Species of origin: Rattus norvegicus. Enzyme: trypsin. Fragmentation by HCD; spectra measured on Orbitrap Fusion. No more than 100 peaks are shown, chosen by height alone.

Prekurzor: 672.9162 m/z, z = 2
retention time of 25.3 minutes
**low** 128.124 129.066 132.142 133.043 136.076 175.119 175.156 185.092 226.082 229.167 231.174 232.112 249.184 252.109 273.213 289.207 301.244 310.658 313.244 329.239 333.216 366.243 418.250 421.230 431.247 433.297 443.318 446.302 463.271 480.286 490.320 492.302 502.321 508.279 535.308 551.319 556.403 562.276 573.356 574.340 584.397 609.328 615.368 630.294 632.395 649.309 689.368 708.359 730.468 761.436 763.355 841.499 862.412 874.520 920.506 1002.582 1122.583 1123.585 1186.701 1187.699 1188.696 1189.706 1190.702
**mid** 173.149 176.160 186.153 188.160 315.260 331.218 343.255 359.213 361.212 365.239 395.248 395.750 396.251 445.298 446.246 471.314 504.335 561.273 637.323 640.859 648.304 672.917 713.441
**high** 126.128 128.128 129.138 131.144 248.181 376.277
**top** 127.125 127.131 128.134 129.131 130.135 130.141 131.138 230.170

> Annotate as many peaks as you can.
376.277 y1 +K[+229.1629] | 504.335 y2 +Q | 632.395 y3 +Q | 761.436 y4 +E | 874.520 y5 +L | 1002.582 y6 +Q | 343.255 b1 +[+229.1629]-L | 471.314 b2 +Q | 584.397 b3 +L | 713.441 b4 +E | 841.499 b5 +Q | 615.368 y3-NH3 | 315.260 a1 | 443.318 a2 | 556.403 a3 | 672.917 precursor²⁺ | 230.170 intact tag | 126.128 tag reporter | 127.125 tag reporter | 127.131 tag reporter | 128.124 tag reporter | 128.128 tag reporter | 128.134 tag reporter | 129.131 tag reporter | 129.138 tag reporter | 130.135 tag reporter | 130.141 tag reporter | 131.138 tag reporter | 131.144 tag reporter | 132.142 tag reporter 13C | 231.174 intact tag 13C

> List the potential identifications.
[+229.1629]-LQLEQQK[+229.1629] [firm, 99%]

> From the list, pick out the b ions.
b1, b2, b3, b4 and b5.